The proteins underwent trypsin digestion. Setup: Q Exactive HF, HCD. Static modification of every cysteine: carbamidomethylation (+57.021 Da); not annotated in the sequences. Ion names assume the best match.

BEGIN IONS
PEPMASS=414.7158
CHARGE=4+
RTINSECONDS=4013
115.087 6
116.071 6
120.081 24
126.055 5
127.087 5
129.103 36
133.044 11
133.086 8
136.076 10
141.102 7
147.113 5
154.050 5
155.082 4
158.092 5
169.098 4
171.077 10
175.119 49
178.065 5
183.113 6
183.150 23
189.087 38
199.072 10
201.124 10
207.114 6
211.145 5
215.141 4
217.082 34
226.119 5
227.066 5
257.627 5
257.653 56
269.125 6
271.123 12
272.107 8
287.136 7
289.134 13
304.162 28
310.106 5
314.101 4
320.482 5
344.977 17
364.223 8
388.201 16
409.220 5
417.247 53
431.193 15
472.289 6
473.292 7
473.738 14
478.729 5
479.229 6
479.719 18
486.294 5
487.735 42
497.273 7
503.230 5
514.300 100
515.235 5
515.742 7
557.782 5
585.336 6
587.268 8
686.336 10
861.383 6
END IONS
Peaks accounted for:
175.119,y1
304.162,y2
417.247,y3
514.300,y4
257.653,y4 2+
585.336,y5
289.134,b2
388.201,b3
503.230,b4
861.383,b7
431.193,b7 2+
487.735,b8 2+
158.092,y1-NH3
287.136,y2-NH3
497.273,y4-NH3
271.123,b2-H2O
272.107,b2-NH3
478.729,b8-H2O 2+
133.044,a1
141.102,int(PA-CO)
169.098,int(PA)
183.150,int(LP-CO)
211.145,int(LP)
479.229,b8-H2O 2+ M+1
Assignment: CKVN(+0.98)N(+0.98)KDLPAPIER
Assignment confidence: 95%
PTMs: deamidation on N4 and deamidation on N5 | Formula: C70H118N20O24S | Precursor error: -0.5 ppm | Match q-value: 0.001 | Neutral mass: 1654.834 Da | Order not shown by the fragments: C1-K2, N5-D7